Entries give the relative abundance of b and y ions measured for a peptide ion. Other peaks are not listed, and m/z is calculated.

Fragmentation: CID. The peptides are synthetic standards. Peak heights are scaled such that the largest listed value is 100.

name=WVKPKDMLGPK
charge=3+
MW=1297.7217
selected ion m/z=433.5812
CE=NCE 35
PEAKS
147.113 / 11 (y1); 244.166 / 6 (y2); 273.159 / 2 (y5²⁺); 286.155 / 9 (b2); 301.187 / 17 (y3);
320.202 / 6 (b5²⁺); 330.673 / 8 (y6²⁺); 377.716 / 11 (b6²⁺); 394.720 / 4 (y7²⁺); 414.271 / 30 (y4);
443.236 / 58 (b7²⁺); 499.778 / 4 (b8²⁺); 507.294 / 70 (y9²⁺); 511.303 / 4 (b4); 528.289 / 11 (b9²⁺);
545.312 / 19 (y5); 556.828 / 100 (y10²⁺); 576.815 / 15 (b10²⁺); 639.398 / 4 (b5); 660.339 / 19 (y6);
788.433 / 2 (y7); 885.486 / 9 (y8)
END

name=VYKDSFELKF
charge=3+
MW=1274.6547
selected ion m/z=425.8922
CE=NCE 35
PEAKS
166.086 / 7 (y1); 263.139 / 8 (b2); 294.181 / 4 (y2); 342.192 / 4 (y5²⁺); 370.684 / 8 (b6²⁺);
407.265 / 20 (y3); 435.206 / 2 (b7²⁺); 506.261 / 3 (b4); 507.269 / 67 (y8²⁺); 536.308 / 22 (y4);
555.795 / 5 (b9²⁺); 588.800 / 100 (y9²⁺); 593.293 / 2 (b5); 683.376 / 2 (y5); 740.361 / 2 (b6);
770.408 / 3 (y6); 885.435 / 3 (y7); 982.488 / 2 (b8)
END

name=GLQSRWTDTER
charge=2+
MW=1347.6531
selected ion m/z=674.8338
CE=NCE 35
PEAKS
304.162 / 1 (y2); 405.209 / 64 (y3); 520.236 / 4 (y4); 525.752 / 2 (y8²⁺); 542.305 / 6 (b5);
589.781 / 2 (y9²⁺); 621.284 / 6 (y5); 646.323 / 2 (y10²⁺); 728.384 / 2 (b6); 807.363 / 13 (y6);
829.432 / 4 (b7); 944.458 / 100 (b8); 1045.506 / 3 (b9); 1174.549 / 17 (b10)
END

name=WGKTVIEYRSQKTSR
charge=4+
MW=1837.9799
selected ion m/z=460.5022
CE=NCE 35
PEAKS
175.119 / 4 (y1); 182.103 / 3 (y3²⁺); 186.605 / 3 (b3²⁺); 262.151 / 5 (y2); 286.663 / 1 (b5²⁺);
310.180 / 1 (y5²⁺); 343.205 / 82 (b6²⁺); 353.696 / 3 (y6²⁺); 363.199 / 18 (y3); 372.203 / 3 (b3);
385.535 / 12 (y9³⁺); 407.727 / 4 (b7²⁺); 423.230 / 44 (y10³⁺); 431.746 / 5 (y7²⁺); 473.251 / 3 (b4);
489.935 / 44 (y12³⁺); 491.294 / 5 (y4); 492.937 / 4 (b12³⁺); 513.278 / 85 (y8²⁺); 526.619 / 24 (b13³⁺);
532.634 / 32 (y13³⁺); 551.641 / 100 (y14³⁺); 555.630 / 26 (b14³⁺); 567.309 / 3 (b9²⁺); 572.319 / 13 (b5);
577.799 / 94 (y9²⁺); 610.825 / 3 (b10²⁺); 619.352 / 3 (y5); 634.341 / 31 (y10²⁺); 674.854 / 5 (b11²⁺);
683.875 / 8 (y11²⁺); 685.403 / 4 (b6); 734.399 / 14 (y12²⁺); 738.902 / 3 (b12²⁺); 798.447 / 3 (y13²⁺);
814.446 / 6 (b7)
END

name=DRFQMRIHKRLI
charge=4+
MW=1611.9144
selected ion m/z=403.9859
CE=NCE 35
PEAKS
272.135 / 14 (b2); 356.227 / 14 (y8³⁺); 362.187 / 29 (b8³⁺); 417.706 / 43 (b6²⁺); 419.204 / 14 (b3);
447.936 / 29 (y10³⁺); 456.919 / 71 (b10³⁺); 468.317 / 21 (y7²⁺); 474.248 / 29 (b7²⁺); 529.382 / 100 (y4);
533.837 / 79 (y8²⁺); 542.777 / 64 (b8²⁺); 547.262 / 7 (b4); 597.866 / 14 (y9²⁺)
END

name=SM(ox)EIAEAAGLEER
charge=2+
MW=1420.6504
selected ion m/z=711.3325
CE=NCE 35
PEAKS
235.075 / 9 (b2); 304.162 / 11 (y2); 364.117 / 16 (b3); 433.204 / 41 (y3); 477.201 / 32 (b4);
529.777 / 2 (y10²⁺); 546.288 / 18 (y4); 548.238 / 18 (b5); 594.299 / 4 (y11²⁺); 603.310 / 100 (y5);
667.816 / 6 (y12²⁺); 674.347 / 59 (y6); 677.281 / 24 (b6); 745.384 / 57 (y7); 748.318 / 22 (b7);
819.355 / 51 (b8); 874.427 / 55 (y8); 876.377 / 15 (b9); 945.464 / 99 (y9); 989.461 / 32 (b10);
1058.548 / 21 (y10); 1118.503 / 12 (b11); 1187.590 / 27 (y11); 1247.546 / 9 (b12)
END

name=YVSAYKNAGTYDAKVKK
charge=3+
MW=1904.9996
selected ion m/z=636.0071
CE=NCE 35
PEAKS
263.139 / 4 (b2); 287.208 / 1 (y5²⁺); 426.253 / 2 (y7²⁺); 505.287 / 2 (y9²⁺); 573.408 / 4 (y5);
584.271 / 1 (b5); 597.828 / 3 (y11²⁺); 609.793 / 2 (b11²⁺); 661.875 / 2 (y12²⁺); 667.307 / 1 (b12²⁺);
688.435 / 2 (y6); 743.407 / 7 (y13²⁺); 778.925 / 7 (y14²⁺); 816.407 / 5 (b15²⁺); 822.441 / 100 (y15²⁺);
851.499 / 2 (y7); 871.975 / 4 (y16²⁺); 880.454 / 25 (b16²⁺); 1333.606 / 1 (b12)
END

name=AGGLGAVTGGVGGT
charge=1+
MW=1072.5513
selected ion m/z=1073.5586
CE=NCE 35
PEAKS
427.230 / 3 (b6); 447.220 / 1 (y6); 526.298 / 8 (b7); 548.267 / 21 (y7); 627.346 / 11 (b8);
647.336 / 13 (y8); 684.367 / 9 (b9); 718.373 / 3 (y9); 741.389 / 21 (b10); 775.394 / 9 (y10);
840.457 / 100 (b11); 888.479 / 5 (y11); 897.479 / 31 (b12); 945.500 / 18 (y12); 954.500 / 47 (b13);
1002.521 / 2 (y13)
END

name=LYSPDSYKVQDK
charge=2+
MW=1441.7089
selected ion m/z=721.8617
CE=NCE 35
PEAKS
262.140 / 3 (y2); 277.155 / 7 (b2); 364.187 / 8 (b3); 390.198 / 2 (y3); 434.232 / 2 (y7²⁺);
489.267 / 6 (y4); 491.746 / 4 (y8²⁺); 540.272 / 40 (y9²⁺); 576.266 / 4 (b5); 583.788 / 100 (y10²⁺);
591.295 / 2 (b10²⁺); 617.362 / 6 (y5); 665.320 / 13 (y11²⁺); 780.425 / 4 (y6); 826.362 / 2 (b7);
867.457 / 13 (y7); 954.457 / 1 (b8); 982.484 / 4 (y8); 1053.525 / 4 (b9); 1079.537 / 41 (y9);
1166.569 / 23 (y10); 1181.584 / 3 (b10); 1296.611 / 3 (b11)
END

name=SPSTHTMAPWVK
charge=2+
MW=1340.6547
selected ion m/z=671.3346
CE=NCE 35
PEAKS
246.181 / 8 (y2); 272.124 / 1 (b3); 366.199 / 1 (y6²⁺); 373.172 / 4 (b4); 407.182 / 3 (b8²⁺);
432.261 / 8 (y3); 455.708 / 3 (b9²⁺); 485.252 / 24 (y8²⁺); 510.231 / 17 (b5); 529.313 / 98 (y4);
535.776 / 30 (y9²⁺); 548.748 / 35 (b10²⁺); 579.292 / 99 (y10²⁺); 598.282 / 24 (b11²⁺); 600.350 / 39 (y5);
611.278 / 22 (b6); 627.819 / 44 (y11²⁺); 731.391 / 50 (y6); 742.319 / 17 (b7); 813.356 / 78 (b8);
832.439 / 100 (y7); 910.409 / 4 (b9); 969.497 / 49 (y8); 1070.545 / 23 (y9); 1096.488 / 34 (b10);
1157.577 / 16 (y10); 1195.556 / 56 (b11)
END

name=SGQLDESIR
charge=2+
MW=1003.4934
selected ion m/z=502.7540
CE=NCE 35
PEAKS
145.061 / 1 (b2); 175.119 / 9 (y1); 273.119 / 27 (b3); 288.203 / 8 (y2); 310.156 / 1 (y5²⁺);
375.235 / 25 (y3); 386.203 / 26 (b4); 430.727 / 39 (y7²⁺); 459.238 / 7 (y8²⁺); 619.305 / 100 (y5);
630.273 / 7 (b6); 717.305 / 3 (b7); 732.389 / 92 (y6); 830.389 / 4 (b8); 860.447 / 4 (y7)
END

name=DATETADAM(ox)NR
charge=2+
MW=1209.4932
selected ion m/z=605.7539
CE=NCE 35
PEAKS
175.119 / 7 (y1); 187.071 / 2 (b2); 288.119 / 11 (b3); 289.162 / 17 (y2); 417.162 / 18 (b4);
436.197 / 24 (y3); 507.234 / 52 (y4); 512.722 / 100 (y9²⁺); 518.209 / 30 (b5); 548.240 / 6 (y10²⁺);
589.246 / 37 (b6); 622.261 / 82 (y5); 693.298 / 63 (y6); 704.273 / 12 (b7); 775.310 / 15 (b8);
794.346 / 94 (y7); 922.346 / 9 (b9); 923.389 / 32 (y8); 1024.436 / 2 (y9); 1036.389 / 22 (b10)
END